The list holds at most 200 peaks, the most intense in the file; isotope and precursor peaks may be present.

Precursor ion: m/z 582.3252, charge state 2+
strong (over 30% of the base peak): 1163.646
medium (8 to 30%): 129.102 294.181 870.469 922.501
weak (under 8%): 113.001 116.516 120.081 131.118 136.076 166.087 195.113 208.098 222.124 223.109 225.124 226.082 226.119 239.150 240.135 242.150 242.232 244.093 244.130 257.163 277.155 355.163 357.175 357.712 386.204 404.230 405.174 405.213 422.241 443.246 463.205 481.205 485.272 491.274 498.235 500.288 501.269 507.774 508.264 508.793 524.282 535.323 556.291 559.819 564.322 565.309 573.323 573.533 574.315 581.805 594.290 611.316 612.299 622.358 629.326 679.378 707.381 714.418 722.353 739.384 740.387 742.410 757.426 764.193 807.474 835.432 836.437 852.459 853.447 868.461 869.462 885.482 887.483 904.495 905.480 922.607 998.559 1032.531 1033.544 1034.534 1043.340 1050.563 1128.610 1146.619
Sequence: IQDKGSIQKF
Confidence in the match: secure, 99%
Close rivals: none
Monoisotopic mass: 1162.6346 Da
Mass error: +1.1 ppm
Share of listed intensity explained: 69%
Bond coverage: 9 of 9
Source protein: Inosine-5'-monophosphate dehydrogenase 1 (IMPDH1, P20839)
Protein positions: 447-456
Observed mass: 1162.636 Da
Fragment matches: imm. F at 120.081, y1 at 166.087, b2-NH3 at 225.124, b2 at 242.150, y2-NH3 at 277.155, y2 at 294.181, b3 at 357.175, GSIQ internal at 386.204, y3-H2O at 404.230, y3-NH3 at 405.213, y3 at 422.241, b4 at 485.272, b9-NH3^2 at 491.274, b5-H2O at 524.282, y4 at 535.323, p-H2O^2 at 573.323, b6-H2O at 611.316, b6-NH3 at 612.299, y5 at 622.358, b6 at 629.326, y6 at 679.378, a7 at 714.418, b7 at 742.410, y7 at 807.474, b8-H2O at 852.459, b8-NH3 at 853.447, b8 at 870.469, y8-H2O at 904.495, y8-NH3 at 905.480, y8 at 922.501, b9 at 998.559, y9 at 1050.563, p at 1163.646

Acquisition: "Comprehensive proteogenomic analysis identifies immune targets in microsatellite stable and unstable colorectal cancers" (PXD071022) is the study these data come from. The sample material stems from Homo sapiens. Sample details: material: primary tumor tissue (colon); clinical group: mucinous adenocarcinoma; extract: HLA class I peptides (W6/32 immunoprecipitation). The peptides were not produced by a protease digestion step. MS/MS acquired on Orbitrap Ascend.